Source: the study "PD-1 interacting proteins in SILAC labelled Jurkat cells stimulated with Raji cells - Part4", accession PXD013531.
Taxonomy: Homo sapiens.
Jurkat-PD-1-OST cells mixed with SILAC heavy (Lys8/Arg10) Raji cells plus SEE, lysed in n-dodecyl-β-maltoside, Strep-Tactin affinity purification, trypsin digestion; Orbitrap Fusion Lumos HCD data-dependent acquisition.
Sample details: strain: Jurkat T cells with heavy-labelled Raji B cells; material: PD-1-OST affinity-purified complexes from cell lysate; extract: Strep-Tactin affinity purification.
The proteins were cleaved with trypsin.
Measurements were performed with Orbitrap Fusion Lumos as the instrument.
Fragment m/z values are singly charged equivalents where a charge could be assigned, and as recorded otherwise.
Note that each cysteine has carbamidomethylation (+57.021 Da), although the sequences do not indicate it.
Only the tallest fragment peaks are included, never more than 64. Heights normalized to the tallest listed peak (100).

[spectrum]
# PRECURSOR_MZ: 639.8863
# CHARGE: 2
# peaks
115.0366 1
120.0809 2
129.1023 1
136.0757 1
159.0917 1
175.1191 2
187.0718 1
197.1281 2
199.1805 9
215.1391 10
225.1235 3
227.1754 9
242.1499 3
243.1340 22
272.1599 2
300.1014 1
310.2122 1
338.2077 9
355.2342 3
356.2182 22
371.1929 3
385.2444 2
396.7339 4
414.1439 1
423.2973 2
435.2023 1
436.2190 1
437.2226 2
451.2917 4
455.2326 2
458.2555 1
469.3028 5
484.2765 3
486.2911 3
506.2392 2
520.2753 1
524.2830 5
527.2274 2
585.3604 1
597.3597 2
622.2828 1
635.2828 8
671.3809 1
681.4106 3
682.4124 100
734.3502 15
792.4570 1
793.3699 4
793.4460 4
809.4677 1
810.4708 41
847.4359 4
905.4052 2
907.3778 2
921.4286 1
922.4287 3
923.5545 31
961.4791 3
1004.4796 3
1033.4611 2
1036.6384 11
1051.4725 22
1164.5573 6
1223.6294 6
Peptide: ELLLQPVTISR[+10.0083]
P(correct): 0.99
Monoisotopic mass: 1277.7583 Da; Precursor mass error: -0.2 ppm; Cleavages seen: 8 of 10; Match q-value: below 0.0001; Residues the ladder does not order: E1-L2, S10-R11
Fragment annotation:
y6 682.4124
y7 810.4708
y8 923.5545
b2 243.1340
b3 356.2182
y9 1036.6384
a2 215.1391
int LL-CO 199.1805
b3-H2O 338.2077
int LL 227.1754
b4 469.3028
y7-NH3 793.4460
y7-H2O++ 396.7339
b4-H2O 451.2917
int LQ 242.1499
y4 486.2911
b2-H2O 225.1235
int LLQ 355.2342
b5 597.3597
int PV 197.1281
y2 272.1599
y3 385.2444
y5 585.3604
y7-H2O 792.4570